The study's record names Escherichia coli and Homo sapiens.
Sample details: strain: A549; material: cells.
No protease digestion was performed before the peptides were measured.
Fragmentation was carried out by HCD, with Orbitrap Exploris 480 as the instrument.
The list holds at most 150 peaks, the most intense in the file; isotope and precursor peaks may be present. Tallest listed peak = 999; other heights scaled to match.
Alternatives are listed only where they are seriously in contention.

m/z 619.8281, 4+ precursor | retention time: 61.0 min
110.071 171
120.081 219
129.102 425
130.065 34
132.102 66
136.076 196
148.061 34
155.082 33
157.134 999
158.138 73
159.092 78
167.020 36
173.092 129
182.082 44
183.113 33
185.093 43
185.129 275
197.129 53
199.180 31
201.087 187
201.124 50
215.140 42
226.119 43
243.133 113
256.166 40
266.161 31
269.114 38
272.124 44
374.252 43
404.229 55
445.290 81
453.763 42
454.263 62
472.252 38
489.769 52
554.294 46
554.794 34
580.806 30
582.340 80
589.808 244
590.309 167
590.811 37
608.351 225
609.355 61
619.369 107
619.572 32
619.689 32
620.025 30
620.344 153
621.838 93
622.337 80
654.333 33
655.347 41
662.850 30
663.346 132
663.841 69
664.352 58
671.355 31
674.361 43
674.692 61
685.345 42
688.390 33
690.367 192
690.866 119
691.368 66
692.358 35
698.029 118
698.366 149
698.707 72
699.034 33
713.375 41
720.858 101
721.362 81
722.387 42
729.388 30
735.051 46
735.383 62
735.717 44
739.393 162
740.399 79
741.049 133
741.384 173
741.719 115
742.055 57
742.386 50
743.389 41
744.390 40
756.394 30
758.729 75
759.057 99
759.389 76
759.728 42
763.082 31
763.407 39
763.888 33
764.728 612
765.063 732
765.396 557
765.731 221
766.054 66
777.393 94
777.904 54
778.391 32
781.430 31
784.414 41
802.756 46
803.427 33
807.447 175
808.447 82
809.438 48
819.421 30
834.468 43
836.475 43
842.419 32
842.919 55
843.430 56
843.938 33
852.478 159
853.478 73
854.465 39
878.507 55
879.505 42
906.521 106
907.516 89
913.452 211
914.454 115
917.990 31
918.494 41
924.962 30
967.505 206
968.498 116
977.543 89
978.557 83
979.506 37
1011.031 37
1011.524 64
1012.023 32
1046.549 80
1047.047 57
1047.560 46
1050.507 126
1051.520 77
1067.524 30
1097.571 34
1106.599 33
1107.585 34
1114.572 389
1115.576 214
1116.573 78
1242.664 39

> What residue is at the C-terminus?
Alanine, i.e. A.

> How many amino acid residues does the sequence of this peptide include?
The peptide has 21 residues.

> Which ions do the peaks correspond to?
157.134 (a2); 765.063 (y19^3 isotope); 764.728 (y19^3); 765.396 (y19^3 2nd isotope); 1114.572 (y9); 185.129 (b2); 608.351 (y5); 765.731 (y19^3 3rd isotope); 120.081 (imm(F)); 1115.576 (y9 isotope); 967.505 (y8); 136.076 (imm(Y)); 690.367 (y11^2); 201.087 (AE internal); 741.384 (y18^3 isotope); 110.071 (imm(H)); 739.393 (y6); 852.478 (y7); 698.366 (y17^3 isotope); 741.049 (y18^3); 173.092 (AE-28 internal); 690.866 (y11^2 isotope); 698.029 (y17^3); 741.719 (y18^3 2nd isotope); 621.838 (y10^2); 445.290 (y4); 622.337 (y10^2 isotope); 1046.549 (y17^2); 740.399 (y6 isotope); 159.092 (imm(W)); 1116.573 (y9 2nd isotope); 853.478 (y7 isotope); 158.138 (a2 isotope); 698.707 (y17^3 2nd isotope); 691.368 (y11^2 2nd isotope); 1011.524 (y16^2 isotope); 609.355 (y5 isotope); 674.692 (y16^3 isotope); 1047.047 (y17^2 isotope); 742.055 (y18^3 3rd isotope); 272.124 (AEA internal); 374.252 (y3); 674.361 (y16^3); 918.494 (y15^2 isotope); 256.166 (b3); 1242.664 (y10); 1011.031 (y16^2); 1097.571 (b10); 1012.023 (y16^2 2nd isotope); 917.990 (y15^2); 266.161 (HK internal)

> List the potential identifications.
{"AIAEAWARLDHKFDLMYAKRA": "confident, 99%"}

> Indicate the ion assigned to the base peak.
You are looking at a2 at m/z 157.134, which corresponds to the first 2 residues (AI), charge 1+, minus CO.

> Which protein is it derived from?
Tubulin alpha-1A chain (TUBA1A, Q71U36, Homo sapiens), residues 383 to 403 (other genes whose proteins hold it: 4).

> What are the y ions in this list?
y3, y4, y5, y6, y7, y8, y9, y10, y11, y15, y16, y17, y18 and y19.

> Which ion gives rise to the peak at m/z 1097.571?
Ion b10 is the peak at m/z 1097.571: the first 10 residues (AIAEAWARLD), charge 1+.